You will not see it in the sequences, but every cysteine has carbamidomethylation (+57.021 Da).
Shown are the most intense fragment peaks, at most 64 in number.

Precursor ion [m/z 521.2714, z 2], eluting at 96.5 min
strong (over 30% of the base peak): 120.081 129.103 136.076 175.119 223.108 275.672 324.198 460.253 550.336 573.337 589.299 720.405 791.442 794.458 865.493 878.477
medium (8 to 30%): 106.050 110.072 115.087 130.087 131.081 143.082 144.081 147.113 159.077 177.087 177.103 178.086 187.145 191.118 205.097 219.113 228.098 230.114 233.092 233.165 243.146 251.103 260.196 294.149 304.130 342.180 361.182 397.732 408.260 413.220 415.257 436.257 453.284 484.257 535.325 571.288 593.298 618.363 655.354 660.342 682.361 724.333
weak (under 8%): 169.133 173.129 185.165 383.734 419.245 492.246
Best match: YSAFLVADR
Confidence: firm, 99%
Formula: C48H72N12O14 | Theoretical neutral mass: 1040.5291 Da | Precursor mass error: -0.8 ppm | Matched intensity: 38% | Cleavages seen: 7 of 8 | Measured neutral mass: 1040.528 Da | Peptide ends: one end was not made by the enzyme
Fragment annotation: y1 +R at 175.119, y3 +AD at 361.182, y4 +V at 460.253, y5 +L at 573.337, y6 +F at 720.405, y7 +A at 791.442, y8 +S at 878.477, b2 +YS at 251.103, b2-H2O at 233.092, b3-H2O at 304.130, a2 at 223.108, a3 at 294.149, F immonium at 120.081, Y immonium at 136.076

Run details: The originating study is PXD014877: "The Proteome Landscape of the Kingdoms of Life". Cleaved with trypsin. Acquired on Q Exactive with HCD.